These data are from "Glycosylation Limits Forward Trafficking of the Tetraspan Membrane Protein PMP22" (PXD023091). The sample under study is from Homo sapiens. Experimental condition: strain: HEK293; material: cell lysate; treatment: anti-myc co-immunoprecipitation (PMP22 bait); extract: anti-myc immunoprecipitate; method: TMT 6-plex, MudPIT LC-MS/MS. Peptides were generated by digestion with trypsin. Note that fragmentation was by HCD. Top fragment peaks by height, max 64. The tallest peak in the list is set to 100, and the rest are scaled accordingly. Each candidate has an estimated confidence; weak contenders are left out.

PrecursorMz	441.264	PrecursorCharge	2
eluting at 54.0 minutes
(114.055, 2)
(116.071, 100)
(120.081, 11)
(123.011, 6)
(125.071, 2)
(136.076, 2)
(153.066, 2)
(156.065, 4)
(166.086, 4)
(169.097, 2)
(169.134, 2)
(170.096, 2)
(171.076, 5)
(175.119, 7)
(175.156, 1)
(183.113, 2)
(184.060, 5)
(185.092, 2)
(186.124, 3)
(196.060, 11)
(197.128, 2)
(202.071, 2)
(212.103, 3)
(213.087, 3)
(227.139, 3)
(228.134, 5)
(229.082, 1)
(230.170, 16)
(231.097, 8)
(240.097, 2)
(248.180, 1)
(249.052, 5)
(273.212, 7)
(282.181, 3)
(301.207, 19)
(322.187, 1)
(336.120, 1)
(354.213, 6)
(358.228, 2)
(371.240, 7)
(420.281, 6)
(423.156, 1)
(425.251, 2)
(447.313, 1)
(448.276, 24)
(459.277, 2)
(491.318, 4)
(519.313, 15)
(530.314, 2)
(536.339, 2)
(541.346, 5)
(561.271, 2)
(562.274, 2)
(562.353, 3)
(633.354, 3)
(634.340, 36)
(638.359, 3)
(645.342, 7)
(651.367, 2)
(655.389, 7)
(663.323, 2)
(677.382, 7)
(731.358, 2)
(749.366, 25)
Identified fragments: 175.119 = y1 +R, 371.240 = y3 +PV, 541.346 = y5 +VA, 655.389 = y6 +N, 114.055 = b1 +[Acetyl]-A, 227.139 = b2 +L, 354.213 = y3-NH3, 425.251 = y4-NH3, 638.359 = y6-NH3
Sequences that fit: {"[Acetyl]-ALNVAPVR": "strong"}
Formula: C39H68N12O11 | Bond coverage: 5 of 7 | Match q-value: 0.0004 | Source protein: Muscleblind-like protein 2 (MBNL2, Q5VZF2) | Location: 2-9 | Taxon: Homo sapiens | Precursor neutral mass: 880.513 Da | Order not fixed by the main ion series: V4-A5, P6-V7